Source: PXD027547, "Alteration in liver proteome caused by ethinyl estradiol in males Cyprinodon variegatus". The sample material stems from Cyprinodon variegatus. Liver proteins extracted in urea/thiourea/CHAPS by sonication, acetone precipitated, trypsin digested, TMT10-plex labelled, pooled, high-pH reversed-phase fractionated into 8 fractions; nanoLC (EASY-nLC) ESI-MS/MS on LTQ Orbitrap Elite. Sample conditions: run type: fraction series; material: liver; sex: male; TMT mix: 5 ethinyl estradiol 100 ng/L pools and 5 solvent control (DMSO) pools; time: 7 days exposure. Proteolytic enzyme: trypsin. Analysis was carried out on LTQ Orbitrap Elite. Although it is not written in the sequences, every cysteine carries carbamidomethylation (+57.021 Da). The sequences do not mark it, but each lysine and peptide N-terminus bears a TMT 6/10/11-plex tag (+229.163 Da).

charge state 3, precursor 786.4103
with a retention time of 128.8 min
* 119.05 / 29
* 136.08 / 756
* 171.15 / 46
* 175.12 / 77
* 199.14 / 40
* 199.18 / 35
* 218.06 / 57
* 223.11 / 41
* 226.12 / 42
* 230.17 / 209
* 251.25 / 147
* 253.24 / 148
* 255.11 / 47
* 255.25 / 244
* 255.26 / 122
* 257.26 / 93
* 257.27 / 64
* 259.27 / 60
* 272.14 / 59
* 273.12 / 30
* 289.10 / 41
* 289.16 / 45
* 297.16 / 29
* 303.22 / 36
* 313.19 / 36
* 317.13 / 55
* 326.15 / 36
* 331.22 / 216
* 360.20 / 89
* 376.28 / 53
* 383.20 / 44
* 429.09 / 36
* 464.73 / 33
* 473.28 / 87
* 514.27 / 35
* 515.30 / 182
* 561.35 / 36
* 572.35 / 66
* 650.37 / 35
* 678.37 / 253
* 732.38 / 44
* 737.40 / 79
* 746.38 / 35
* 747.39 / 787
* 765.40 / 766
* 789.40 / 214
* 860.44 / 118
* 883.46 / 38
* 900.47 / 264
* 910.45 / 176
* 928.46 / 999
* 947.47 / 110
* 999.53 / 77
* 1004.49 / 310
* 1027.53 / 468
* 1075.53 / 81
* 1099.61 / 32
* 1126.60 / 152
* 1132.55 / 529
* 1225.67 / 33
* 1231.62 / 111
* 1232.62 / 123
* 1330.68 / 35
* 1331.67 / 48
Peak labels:
y1: 175.12
y2: 289.16
y3: 360.20
y4: 473.28
y5: 572.35
y6: 732.38
y7: 789.40
y8: 860.44
y9: 947.47
y10: 1004.49
y11: 1075.53
y12: 1132.55
y13: 1231.62
y14: 1330.68
b1: 331.22
b3: 515.30
b4: 678.37
b5: 765.40
b6: 928.46
b7: 1027.53
b8: 1126.60
b9: 1225.67
y2-NH3: 272.14
b5-H2O: 747.39
b6-H2O: 910.45
a1: 303.22
a4: 650.37
a5: 737.40
a6: 900.47
a7: 999.53
internal VV-CO: 171.15
internal VV: 199.14
internal GC: 218.06
internal GAGS: 273.12
internal AGC: 289.10
internal GCV: 317.13
immonium Y: 136.08
cleaved tag: 230.17
Candidate sequences:
* TPSYSYVVVGAGSAGCVLANR: 99%
Elemental formula: C100[13C]4H166N27[15N]O32S; Theoretical neutral mass: 2356.2048 Da; Error: +1.8 ppm; Explained intensity: 82%; Backbone bonds with an ion: 19 of 20; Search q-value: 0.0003; Order taken from the database: P2-S3